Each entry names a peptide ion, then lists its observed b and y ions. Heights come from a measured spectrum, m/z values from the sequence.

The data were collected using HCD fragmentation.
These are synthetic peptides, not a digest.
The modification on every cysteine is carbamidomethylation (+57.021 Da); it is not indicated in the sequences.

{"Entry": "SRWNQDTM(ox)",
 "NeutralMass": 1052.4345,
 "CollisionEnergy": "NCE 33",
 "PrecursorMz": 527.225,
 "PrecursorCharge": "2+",
 "peakList": [
  {"Mz": 166.053, "h": 88.0, "annotation": "y1"},
  {"Mz": 244.140, "h": 20.0, "annotation": "b2"},
  {"Mz": 267.101, "h": 37.0, "annotation": "y2"},
  {"Mz": 272.635, "h": 1.0, "annotation": "b4^2"},
  {"Mz": 336.664, "h": 3.0, "annotation": "b5^2"},
  {"Mz": 382.128, "h": 4.0, "annotation": "y3"},
  {"Mz": 394.178, "h": 5.0, "annotation": "b6^2"},
  {"Mz": 430.220, "h": 6.0, "annotation": "b3"},
  {"Mz": 444.702, "h": 4.0, "annotation": "b7^2"},
  {"Mz": 544.263, "h": 31.0, "annotation": "b4"},
  {"Mz": 624.229, "h": 2.0, "annotation": "y5"},
  {"Mz": 672.321, "h": 30.0, "annotation": "b5"},
  {"Mz": 787.348, "h": 100.0, "annotation": "b6"},
  {"Mz": 888.396, "h": 24.0, "annotation": "b7"}
]}

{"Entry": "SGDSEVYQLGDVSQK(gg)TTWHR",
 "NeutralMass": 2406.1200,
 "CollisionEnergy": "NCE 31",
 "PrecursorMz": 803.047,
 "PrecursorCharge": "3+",
 "peakList": [
  {"Mz": 145.061, "h": 22.0, "annotation": "b2"},
  {"Mz": 175.119, "h": 35.0, "annotation": "y1"},
  {"Mz": 260.088, "h": 43.0, "annotation": "b3"},
  {"Mz": 312.178, "h": 27.0, "annotation": "y2"},
  {"Mz": 347.120, "h": 17.0, "annotation": "b4"},
  {"Mz": 476.162, "h": 35.0, "annotation": "b5"},
  {"Mz": 498.257, "h": 22.0, "annotation": "y3"},
  {"Mz": 575.231, "h": 15.0, "annotation": "b6"},
  {"Mz": 579.294, "h": 19.0, "annotation": "y8^2"},
  {"Mz": 599.305, "h": 27.0, "annotation": "y4"},
  {"Mz": 628.828, "h": 15.0, "annotation": "y9^2"},
  {"Mz": 686.342, "h": 10.0, "annotation": "y10^2"},
  {"Mz": 700.353, "h": 41.0, "annotation": "y5"},
  {"Mz": 714.853, "h": 54.0, "annotation": "y11^2"},
  {"Mz": 771.395, "h": 62.0, "annotation": "y12^2"},
  {"Mz": 835.424, "h": 25.0, "annotation": "y13^2"},
  {"Mz": 916.956, "h": 100.0, "annotation": "y14^2"},
  {"Mz": 942.490, "h": 32.0, "annotation": "y6"},
  {"Mz": 966.490, "h": 45.0, "annotation": "y15^2"},
  {"Mz": 1031.011, "h": 10.0, "annotation": "y16^2"},
  {"Mz": 1070.549, "h": 21.0, "annotation": "y7"},
  {"Mz": 1074.527, "h": 12.0, "annotation": "y17^2"},
  {"Mz": 1157.581, "h": 61.0, "annotation": "y8"},
  {"Mz": 1256.649, "h": 21.0, "annotation": "y9"},
  {"Mz": 1371.676, "h": 16.0, "annotation": "y10"},
  {"Mz": 1428.698, "h": 45.0, "annotation": "y11"},
  {"Mz": 1541.782, "h": 24.0, "annotation": "y12"}
]}

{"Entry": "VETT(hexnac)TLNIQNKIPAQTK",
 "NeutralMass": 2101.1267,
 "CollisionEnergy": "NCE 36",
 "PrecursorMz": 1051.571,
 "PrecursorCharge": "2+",
 "peakList": [
  {"Mz": 229.118, "h": 8.0, "annotation": "b2"},
  {"Mz": 248.160, "h": 5.0, "annotation": "y2"},
  {"Mz": 330.166, "h": 5.0, "annotation": "b3"},
  {"Mz": 376.219, "h": 8.0, "annotation": "y3"},
  {"Mz": 447.256, "h": 4.0, "annotation": "y4"},
  {"Mz": 544.309, "h": 100.0, "annotation": "y5"},
  {"Mz": 657.393, "h": 5.0, "annotation": "y6"},
  {"Mz": 723.378, "h": 5.0, "annotation": "b11^2"},
  {"Mz": 785.488, "h": 6.0, "annotation": "y7"},
  {"Mz": 899.531, "h": 6.0, "annotation": "y8"},
  {"Mz": 1027.589, "h": 8.0, "annotation": "y9"},
  {"Mz": 1254.716, "h": 7.0, "annotation": "y11"}
]}

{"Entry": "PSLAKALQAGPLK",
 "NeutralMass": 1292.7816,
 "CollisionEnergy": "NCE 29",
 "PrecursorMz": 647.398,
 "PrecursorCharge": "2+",
 "peakList": [
  {"Mz": 147.113, "h": 54.0, "annotation": "y1"},
  {"Mz": 185.092, "h": 13.0, "annotation": "b2"},
  {"Mz": 357.250, "h": 47.0, "annotation": "y3"},
  {"Mz": 369.213, "h": 13.0, "annotation": "b4"},
  {"Mz": 414.271, "h": 50.0, "annotation": "y4"},
  {"Mz": 485.308, "h": 48.0, "annotation": "y5"},
  {"Mz": 497.308, "h": 38.0, "annotation": "b5"},
  {"Mz": 568.345, "h": 20.0, "annotation": "b6"},
  {"Mz": 613.367, "h": 23.0, "annotation": "y6"},
  {"Mz": 726.451, "h": 63.0, "annotation": "y7"},
  {"Mz": 797.488, "h": 100.0, "annotation": "y8"},
  {"Mz": 809.488, "h": 20.0, "annotation": "b8"},
  {"Mz": 937.547, "h": 70.0, "annotation": "b10"},
  {"Mz": 1147.683, "h": 48.0, "annotation": "b12"}
]}

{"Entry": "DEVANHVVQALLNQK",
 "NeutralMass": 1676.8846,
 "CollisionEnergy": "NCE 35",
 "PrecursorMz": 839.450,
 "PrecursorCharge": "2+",
 "peakList": [
  {"Mz": 147.113, "h": 33.0, "annotation": "y1"},
  {"Mz": 245.077, "h": 100.0, "annotation": "b2"},
  {"Mz": 275.171, "h": 35.0, "annotation": "y2"},
  {"Mz": 344.145, "h": 54.0, "annotation": "b3"},
  {"Mz": 389.214, "h": 84.0, "annotation": "y3"},
  {"Mz": 415.182, "h": 22.0, "annotation": "b4"},
  {"Mz": 496.743, "h": 19.0, "annotation": "b9^2"},
  {"Mz": 502.298, "h": 48.0, "annotation": "y4"},
  {"Mz": 529.225, "h": 12.0, "annotation": "b5"},
  {"Mz": 532.262, "h": 29.0, "annotation": "b10^2"},
  {"Mz": 575.341, "h": 15.0, "annotation": "y10^2"},
  {"Mz": 615.382, "h": 20.0, "annotation": "y5"},
  {"Mz": 632.362, "h": 8.0, "annotation": "y11^2"},
  {"Mz": 666.284, "h": 89.0, "annotation": "b6"},
  {"Mz": 667.881, "h": 7.0, "annotation": "y12^2"},
  {"Mz": 686.420, "h": 26.0, "annotation": "y6"},
  {"Mz": 717.415, "h": 9.0, "annotation": "y13^2"},
  {"Mz": 765.353, "h": 79.0, "annotation": "b7"},
  {"Mz": 781.936, "h": 4.0, "annotation": "y14^2"},
  {"Mz": 814.478, "h": 19.0, "annotation": "y7"},
  {"Mz": 864.421, "h": 51.0, "annotation": "b8"},
  {"Mz": 913.547, "h": 50.0, "annotation": "y8"},
  {"Mz": 992.480, "h": 34.0, "annotation": "b9"},
  {"Mz": 1012.615, "h": 25.0, "annotation": "y9"},
  {"Mz": 1063.517, "h": 67.0, "annotation": "b10"},
  {"Mz": 1149.674, "h": 18.0, "annotation": "y10"},
  {"Mz": 1176.601, "h": 33.0, "annotation": "b11"},
  {"Mz": 1263.717, "h": 6.0, "annotation": "y11"},
  {"Mz": 1289.685, "h": 9.0, "annotation": "b12"},
  {"Mz": 1334.754, "h": 4.0, "annotation": "y12"},
  {"Mz": 1403.728, "h": 3.0, "annotation": "b13"}
]}

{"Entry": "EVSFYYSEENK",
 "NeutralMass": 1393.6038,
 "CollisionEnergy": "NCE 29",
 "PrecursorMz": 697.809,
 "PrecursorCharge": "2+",
 "peakList": [
  {"Mz": 147.113, "h": 10.0, "annotation": "y1"},
  {"Mz": 229.118, "h": 25.0, "annotation": "b2"},
  {"Mz": 261.156, "h": 25.0, "annotation": "y2"},
  {"Mz": 316.150, "h": 13.0, "annotation": "b3"},
  {"Mz": 390.198, "h": 15.0, "annotation": "y3"},
  {"Mz": 519.241, "h": 13.0, "annotation": "y4"},
  {"Mz": 606.273, "h": 60.0, "annotation": "y5"},
  {"Mz": 769.336, "h": 84.0, "annotation": "y6"},
  {"Mz": 932.400, "h": 100.0, "annotation": "y7"},
  {"Mz": 1079.468, "h": 23.0, "annotation": "y8"},
  {"Mz": 1166.500, "h": 83.0, "annotation": "y9"}
]}

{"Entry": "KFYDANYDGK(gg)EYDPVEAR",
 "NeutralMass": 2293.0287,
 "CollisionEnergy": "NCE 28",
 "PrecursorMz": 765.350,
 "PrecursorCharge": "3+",
 "peakList": [
  {"Mz": 175.119, "h": 4.0, "annotation": "y1"},
  {"Mz": 246.156, "h": 16.0, "annotation": "y2"},
  {"Mz": 276.171, "h": 5.0, "annotation": "b2"},
  {"Mz": 286.164, "h": 7.0, "annotation": "y5^2"},
  {"Mz": 375.199, "h": 6.0, "annotation": "y3"},
  {"Mz": 439.234, "h": 5.0, "annotation": "b3"},
  {"Mz": 474.267, "h": 3.0, "annotation": "y4"},
  {"Mz": 554.261, "h": 8.0, "annotation": "b4"},
  {"Mz": 571.320, "h": 100.0, "annotation": "y5"},
  {"Mz": 610.799, "h": 5.0, "annotation": "y9^2"},
  {"Mz": 625.298, "h": 6.0, "annotation": "b5"},
  {"Mz": 639.310, "h": 7.0, "annotation": "y10^2"},
  {"Mz": 658.799, "h": 3.0, "annotation": "b10^2"},
  {"Mz": 686.347, "h": 30.0, "annotation": "y6"},
  {"Mz": 696.823, "h": 2.0, "annotation": "y11^2"},
  {"Mz": 723.320, "h": 9.0, "annotation": "b11^2"},
  {"Mz": 739.341, "h": 9.0, "annotation": "b6"},
  {"Mz": 778.355, "h": 3.0, "annotation": "y12^2"},
  {"Mz": 804.852, "h": 3.0, "annotation": "b12^2"},
  {"Mz": 835.376, "h": 2.0, "annotation": "y13^2"},
  {"Mz": 849.410, "h": 44.0, "annotation": "y7"},
  {"Mz": 862.365, "h": 9.0, "annotation": "b13^2"},
  {"Mz": 870.895, "h": 3.0, "annotation": "y14^2"},
  {"Mz": 902.404, "h": 8.0, "annotation": "b7"},
  {"Mz": 928.408, "h": 3.0, "annotation": "y15^2"},
  {"Mz": 960.426, "h": 4.0, "annotation": "b15^2"},
  {"Mz": 978.453, "h": 43.0, "annotation": "y8"},
  {"Mz": 1009.940, "h": 6.0, "annotation": "y16^2"},
  {"Mz": 1017.431, "h": 15.0, "annotation": "b8"},
  {"Mz": 1024.947, "h": 1.0, "annotation": "b16^2"},
  {"Mz": 1074.453, "h": 9.0, "annotation": "b9"},
  {"Mz": 1083.474, "h": 4.0, "annotation": "y17^2"},
  {"Mz": 1220.591, "h": 2.0, "annotation": "y9"},
  {"Mz": 1277.612, "h": 5.0, "annotation": "y10"},
  {"Mz": 1316.591, "h": 2.0, "annotation": "b10"},
  {"Mz": 1392.639, "h": 3.0, "annotation": "y11"},
  {"Mz": 1445.633, "h": 1.0, "annotation": "b11"},
  {"Mz": 1555.702, "h": 1.0, "annotation": "y12"}
]}

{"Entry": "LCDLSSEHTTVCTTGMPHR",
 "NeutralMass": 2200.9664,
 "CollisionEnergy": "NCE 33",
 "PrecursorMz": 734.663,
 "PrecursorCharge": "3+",
 "peakList": [
  {"Mz": 175.119, "h": 46.3, "annotation": "y1"},
  {"Mz": 205.119, "h": 4.2, "annotation": "y3^2"},
  {"Mz": 274.122, "h": 76.9, "annotation": "b2"},
  {"Mz": 389.149, "h": 100.0, "annotation": "b3"},
  {"Mz": 409.231, "h": 79.0, "annotation": "y3"},
  {"Mz": 540.271, "h": 16.8, "annotation": "y4"},
  {"Mz": 580.271, "h": 5.3, "annotation": "y10^2"},
  {"Mz": 597.293, "h": 65.3, "annotation": "y5"},
  {"Mz": 698.340, "h": 47.4, "annotation": "y6"},
  {"Mz": 699.324, "h": 47.4, "annotation": "y12^2"},
  {"Mz": 799.388, "h": 60.0, "annotation": "y7"},
  {"Mz": 807.362, "h": 17.9, "annotation": "y14^2"},
  {"Mz": 850.878, "h": 43.2, "annotation": "y15^2"},
  {"Mz": 907.420, "h": 42.1, "annotation": "y16^2"},
  {"Mz": 959.419, "h": 81.1, "annotation": "y8"},
  {"Mz": 964.933, "h": 88.4, "annotation": "y17^2"},
  {"Mz": 1044.948, "h": 40.0, "annotation": "y18^2"},
  {"Mz": 1058.487, "h": 40.0, "annotation": "y9"},
  {"Mz": 1144.494, "h": 8.4, "annotation": "b10"},
  {"Mz": 1159.535, "h": 51.6, "annotation": "y10"},
  {"Mz": 1243.562, "h": 5.3, "annotation": "b11"},
  {"Mz": 1260.582, "h": 42.1, "annotation": "y11"},
  {"Mz": 1397.641, "h": 7.4, "annotation": "y12"}
]}

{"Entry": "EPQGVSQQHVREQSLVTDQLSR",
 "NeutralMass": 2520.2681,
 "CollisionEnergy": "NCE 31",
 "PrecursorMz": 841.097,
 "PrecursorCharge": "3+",
 "peakList": [
  {"Mz": 175.119, "h": 14.0, "annotation": "y1"},
  {"Mz": 227.103, "h": 4.7, "annotation": "b2"},
  {"Mz": 262.151, "h": 4.7, "annotation": "y2"},
  {"Mz": 355.161, "h": 7.0, "annotation": "b3"},
  {"Mz": 412.183, "h": 2.3, "annotation": "b4"},
  {"Mz": 503.294, "h": 62.8, "annotation": "y4"},
  {"Mz": 511.251, "h": 2.3, "annotation": "b5"},
  {"Mz": 618.321, "h": 9.3, "annotation": "y5"},
  {"Mz": 688.339, "h": 4.7, "annotation": "b12^2"},
  {"Mz": 716.381, "h": 34.9, "annotation": "y12^2"},
  {"Mz": 719.368, "h": 27.9, "annotation": "y6"},
  {"Mz": 765.915, "h": 25.6, "annotation": "y13^2"},
  {"Mz": 818.437, "h": 23.3, "annotation": "y7"},
  {"Mz": 834.445, "h": 44.2, "annotation": "y14^2"},
  {"Mz": 898.474, "h": 20.9, "annotation": "y15^2"},
  {"Mz": 931.521, "h": 11.6, "annotation": "y8"},
  {"Mz": 962.503, "h": 18.6, "annotation": "y16^2"},
  {"Mz": 1006.019, "h": 100.0, "annotation": "y17^2"},
  {"Mz": 1018.553, "h": 16.3, "annotation": "y9"},
  {"Mz": 1055.554, "h": 11.6, "annotation": "y18^2"},
  {"Mz": 1084.064, "h": 41.9, "annotation": "y19^2"},
  {"Mz": 1130.569, "h": 2.3, "annotation": "b20^2"},
  {"Mz": 1146.611, "h": 9.3, "annotation": "y10"},
  {"Mz": 1148.094, "h": 9.3, "annotation": "y20^2"},
  {"Mz": 1275.654, "h": 7.0, "annotation": "y11"}
]}

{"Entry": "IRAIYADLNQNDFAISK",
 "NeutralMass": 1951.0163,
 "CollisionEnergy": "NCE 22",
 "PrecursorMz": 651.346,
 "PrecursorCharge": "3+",
 "peakList": [
  {"Mz": 147.113, "h": 8.0, "annotation": "y1"},
  {"Mz": 234.145, "h": 76.0, "annotation": "y2"},
  {"Mz": 270.192, "h": 1.0, "annotation": "b2"},
  {"Mz": 344.711, "h": 2.0, "annotation": "b6^2"},
  {"Mz": 347.229, "h": 17.0, "annotation": "y3"},
  {"Mz": 402.224, "h": 22.0, "annotation": "b7^2"},
  {"Mz": 418.266, "h": 12.0, "annotation": "y4"},
  {"Mz": 454.314, "h": 12.0, "annotation": "b4"},
  {"Mz": 458.766, "h": 18.0, "annotation": "b8^2"},
  {"Mz": 461.735, "h": 18.0, "annotation": "y8^2"},
  {"Mz": 515.788, "h": 24.0, "annotation": "b9^2"},
  {"Mz": 518.757, "h": 35.0, "annotation": "y9^2"},
  {"Mz": 565.334, "h": 13.0, "annotation": "y5"},
  {"Mz": 575.299, "h": 12.0, "annotation": "y10^2"},
  {"Mz": 579.817, "h": 24.0, "annotation": "b10^2"},
  {"Mz": 617.377, "h": 14.0, "annotation": "b5"},
  {"Mz": 632.812, "h": 4.0, "annotation": "y11^2"},
  {"Mz": 636.838, "h": 8.0, "annotation": "b11^2"},
  {"Mz": 680.361, "h": 24.0, "annotation": "y6"},
  {"Mz": 688.414, "h": 16.0, "annotation": "b6"},
  {"Mz": 694.352, "h": 9.0, "annotation": "b12^2"},
  {"Mz": 749.862, "h": 2.0, "annotation": "y13^2"},
  {"Mz": 767.886, "h": 6.0, "annotation": "b13^2"},
  {"Mz": 794.404, "h": 62.0, "annotation": "y7"},
  {"Mz": 803.441, "h": 100.0, "annotation": "b7"},
  {"Mz": 859.947, "h": 17.0, "annotation": "b15^2"},
  {"Mz": 903.463, "h": 5.0, "annotation": "b16^2"},
  {"Mz": 916.525, "h": 44.0, "annotation": "b8"},
  {"Mz": 922.463, "h": 36.0, "annotation": "y8"},
  {"Mz": 1030.568, "h": 17.0, "annotation": "b9"},
  {"Mz": 1036.506, "h": 36.0, "annotation": "y9"}
]}

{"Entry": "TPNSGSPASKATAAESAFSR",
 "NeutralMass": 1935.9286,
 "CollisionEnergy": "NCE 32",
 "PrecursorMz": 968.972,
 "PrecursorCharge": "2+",
 "peakList": [
  {"Mz": 175.119, "h": 28.9, "annotation": "y1"},
  {"Mz": 199.108, "h": 22.2, "annotation": "b2"},
  {"Mz": 262.151, "h": 6.7, "annotation": "y2"},
  {"Mz": 313.151, "h": 8.9, "annotation": "b3"},
  {"Mz": 400.183, "h": 26.7, "annotation": "b4"},
  {"Mz": 457.204, "h": 6.7, "annotation": "b5"},
  {"Mz": 544.236, "h": 57.8, "annotation": "b6"},
  {"Mz": 567.289, "h": 40.0, "annotation": "y5"},
  {"Mz": 697.357, "h": 44.4, "annotation": "y14^2"},
  {"Mz": 712.326, "h": 8.9, "annotation": "b8"},
  {"Mz": 740.873, "h": 24.4, "annotation": "y15^2"},
  {"Mz": 767.368, "h": 28.9, "annotation": "y7"},
  {"Mz": 769.384, "h": 13.3, "annotation": "y16^2"},
  {"Mz": 812.900, "h": 33.3, "annotation": "y17^2"},
  {"Mz": 838.405, "h": 22.2, "annotation": "y8"},
  {"Mz": 869.921, "h": 51.1, "annotation": "y18^2"},
  {"Mz": 918.448, "h": 62.2, "annotation": "y19^2"},
  {"Mz": 927.453, "h": 6.7, "annotation": "b10"},
  {"Mz": 939.453, "h": 53.3, "annotation": "y9"},
  {"Mz": 998.490, "h": 11.1, "annotation": "b11"},
  {"Mz": 1010.490, "h": 75.5, "annotation": "y10"},
  {"Mz": 1099.538, "h": 8.9, "annotation": "b12"},
  {"Mz": 1138.585, "h": 24.4, "annotation": "y11"},
  {"Mz": 1225.617, "h": 31.1, "annotation": "y12"},
  {"Mz": 1393.707, "h": 100.0, "annotation": "y14"},
  {"Mz": 1537.760, "h": 8.9, "annotation": "y16"}
]}

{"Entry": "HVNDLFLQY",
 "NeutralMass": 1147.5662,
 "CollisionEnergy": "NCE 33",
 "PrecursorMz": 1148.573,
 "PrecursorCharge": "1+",
 "peakList": [
  {"Mz": 237.135, "h": 73.0, "annotation": "b2"},
  {"Mz": 310.140, "h": 4.0, "annotation": "y2"},
  {"Mz": 351.178, "h": 14.0, "annotation": "b3"},
  {"Mz": 423.224, "h": 2.0, "annotation": "y3"},
  {"Mz": 466.204, "h": 100.0, "annotation": "b4"},
  {"Mz": 579.289, "h": 73.0, "annotation": "b5"},
  {"Mz": 726.357, "h": 69.0, "annotation": "b6"},
  {"Mz": 839.441, "h": 31.0, "annotation": "b7"},
  {"Mz": 967.500, "h": 12.0, "annotation": "b8"}
]}

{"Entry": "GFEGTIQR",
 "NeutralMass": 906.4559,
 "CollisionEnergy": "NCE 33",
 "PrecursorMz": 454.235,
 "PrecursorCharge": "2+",
 "peakList": [
  {"Mz": 175.119, "h": 31.0, "annotation": "y1"},
  {"Mz": 205.097, "h": 25.0, "annotation": "b2"},
  {"Mz": 303.178, "h": 22.0, "annotation": "y2"},
  {"Mz": 334.140, "h": 3.0, "annotation": "b3"},
  {"Mz": 416.262, "h": 13.0, "annotation": "y3"},
  {"Mz": 517.309, "h": 12.0, "annotation": "y4"},
  {"Mz": 574.331, "h": 98.0, "annotation": "y5"},
  {"Mz": 703.373, "h": 100.0, "annotation": "y6"}
]}

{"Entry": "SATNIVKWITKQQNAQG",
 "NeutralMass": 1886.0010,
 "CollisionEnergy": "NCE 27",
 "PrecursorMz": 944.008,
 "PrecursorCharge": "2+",
 "peakList": [
  {"Mz": 204.098, "h": 24.0, "annotation": "y2"},
  {"Mz": 374.167, "h": 46.0, "annotation": "b4"},
  {"Mz": 487.251, "h": 100.0, "annotation": "b5"},
  {"Mz": 586.320, "h": 41.0, "annotation": "b6"},
  {"Mz": 773.390, "h": 32.0, "annotation": "y7"},
  {"Mz": 842.462, "h": 40.0, "annotation": "b15^2"},
  {"Mz": 874.438, "h": 80.0, "annotation": "y8"},
  {"Mz": 900.494, "h": 95.0, "annotation": "b8"},
  {"Mz": 906.492, "h": 27.0, "annotation": "b16^2"},
  {"Mz": 987.522, "h": 49.0, "annotation": "y9"},
  {"Mz": 1013.578, "h": 58.0, "annotation": "b9"},
  {"Mz": 1173.601, "h": 66.0, "annotation": "y10"},
  {"Mz": 1301.696, "h": 54.0, "annotation": "y11"},
  {"Mz": 1400.765, "h": 42.0, "annotation": "y12"}
]}